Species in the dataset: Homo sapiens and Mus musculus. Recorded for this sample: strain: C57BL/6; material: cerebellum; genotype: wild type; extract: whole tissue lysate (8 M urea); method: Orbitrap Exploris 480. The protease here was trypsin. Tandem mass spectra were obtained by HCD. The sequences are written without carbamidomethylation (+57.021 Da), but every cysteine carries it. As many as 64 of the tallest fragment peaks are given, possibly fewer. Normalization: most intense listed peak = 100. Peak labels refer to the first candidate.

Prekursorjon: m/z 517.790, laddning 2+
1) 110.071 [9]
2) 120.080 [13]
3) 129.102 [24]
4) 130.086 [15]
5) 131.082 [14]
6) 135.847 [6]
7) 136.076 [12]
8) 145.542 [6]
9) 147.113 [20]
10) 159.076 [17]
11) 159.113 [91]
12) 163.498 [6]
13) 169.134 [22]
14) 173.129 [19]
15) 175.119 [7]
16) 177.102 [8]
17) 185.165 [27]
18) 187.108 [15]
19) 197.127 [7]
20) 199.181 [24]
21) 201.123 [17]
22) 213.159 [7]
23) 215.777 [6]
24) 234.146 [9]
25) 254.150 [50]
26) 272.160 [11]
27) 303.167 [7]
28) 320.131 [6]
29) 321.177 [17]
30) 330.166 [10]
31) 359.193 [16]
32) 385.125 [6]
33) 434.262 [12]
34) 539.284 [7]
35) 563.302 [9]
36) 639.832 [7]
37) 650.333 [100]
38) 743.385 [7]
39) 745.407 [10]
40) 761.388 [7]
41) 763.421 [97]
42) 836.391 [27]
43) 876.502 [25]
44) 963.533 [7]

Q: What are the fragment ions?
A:
| m/z | ion |
|---|---|
| 147.113 | y1 |
| 234.146 | y2 |
| 321.177 | y3 |
| 434.262 | y4 |
| 563.302 | y5 |
| 650.333 | y6 |
| 763.421 | y7 |
| 876.502 | y8 |
| 963.533 | y9 |
| 159.076 | b2 |
| 272.160 | b3 |
| 129.102 | y1-18 |
| 130.086 | y1-17 |
| 303.167 | y3-18 |
| 745.407 | y7-18 |
| 254.150 | b3-18 |
| 131.082 | a2 |
| 173.129 | SI-28 internal |
| 201.123 | SI internal |
| 330.166 | ISE internal |

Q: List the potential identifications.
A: ASIISELSSK
Est. probability: 0.99
Alternatives: none

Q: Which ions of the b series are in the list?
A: b2 and b3.